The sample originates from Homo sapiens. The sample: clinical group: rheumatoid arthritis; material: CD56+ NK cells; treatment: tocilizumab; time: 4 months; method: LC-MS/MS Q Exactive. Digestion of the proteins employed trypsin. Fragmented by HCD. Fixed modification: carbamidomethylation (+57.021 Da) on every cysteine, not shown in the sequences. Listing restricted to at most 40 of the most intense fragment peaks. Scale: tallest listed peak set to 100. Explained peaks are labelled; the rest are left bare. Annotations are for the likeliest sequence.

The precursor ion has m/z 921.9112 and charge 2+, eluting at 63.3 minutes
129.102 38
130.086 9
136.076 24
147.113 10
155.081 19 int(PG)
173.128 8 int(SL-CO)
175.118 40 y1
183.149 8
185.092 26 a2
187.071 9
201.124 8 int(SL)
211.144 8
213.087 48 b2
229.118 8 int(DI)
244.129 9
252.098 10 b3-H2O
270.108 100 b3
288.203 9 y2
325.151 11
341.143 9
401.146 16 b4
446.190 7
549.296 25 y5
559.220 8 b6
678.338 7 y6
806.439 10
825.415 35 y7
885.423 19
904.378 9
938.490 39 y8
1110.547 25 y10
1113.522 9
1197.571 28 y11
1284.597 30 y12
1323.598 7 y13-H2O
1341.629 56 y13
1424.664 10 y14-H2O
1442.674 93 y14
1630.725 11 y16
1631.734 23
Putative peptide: DPGMTGSSGDIFESSSLR
P(correct): 99%
Could also be: none found
Bonds covered: 13 of 17
Source protein: Rho GTPase-activating protein 6 (ARHGAP6, O43182)
Protein positions: 748-765
Stretches of unproven order: D1-P2, G9-D10